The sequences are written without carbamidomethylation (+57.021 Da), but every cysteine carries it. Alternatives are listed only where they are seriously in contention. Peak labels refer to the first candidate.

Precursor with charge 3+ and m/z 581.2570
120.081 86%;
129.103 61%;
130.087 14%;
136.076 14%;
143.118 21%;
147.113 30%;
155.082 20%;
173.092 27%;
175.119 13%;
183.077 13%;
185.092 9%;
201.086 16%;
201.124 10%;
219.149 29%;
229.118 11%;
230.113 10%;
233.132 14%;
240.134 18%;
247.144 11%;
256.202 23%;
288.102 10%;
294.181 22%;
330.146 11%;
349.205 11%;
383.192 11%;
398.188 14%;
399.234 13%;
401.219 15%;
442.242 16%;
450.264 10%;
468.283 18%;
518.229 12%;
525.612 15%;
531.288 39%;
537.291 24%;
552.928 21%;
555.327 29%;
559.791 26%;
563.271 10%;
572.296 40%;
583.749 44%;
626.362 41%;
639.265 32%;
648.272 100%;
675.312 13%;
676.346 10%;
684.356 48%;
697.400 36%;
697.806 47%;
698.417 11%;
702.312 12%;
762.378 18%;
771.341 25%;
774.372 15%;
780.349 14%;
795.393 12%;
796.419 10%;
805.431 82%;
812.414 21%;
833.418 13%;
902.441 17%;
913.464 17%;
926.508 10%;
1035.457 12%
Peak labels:
147.113  y1 +K
1035.457  y8
518.229  y8++
583.749  y9++ +M
648.272  y10++ +E
697.806  y11++ +V
771.341  y12++ +F
201.086  b2 +EA
129.103  y1-H2O
130.087  y1-NH3
639.265  y10-H2O++
183.077  b2-H2O
330.146  b3-H2O
173.092  a2
120.081  imm F
Putative peptide: EAFVEMCDDRDVQK
Assignment confidence: 90%
PTMs: only the fixed ones | Monoisotopic mass: 1740.7447 Da | Mass error: +2.6 ppm | Neutral mass: 1740.749 Da | Stretches of unproven order: E1-A2, C7-Q13

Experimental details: Recorded for this sample: organism: Synechococcus; treatment: cyanophage infection. Proteolysis was carried out with trypsin. Fragmentation by HCD; spectra measured on Q Exactive.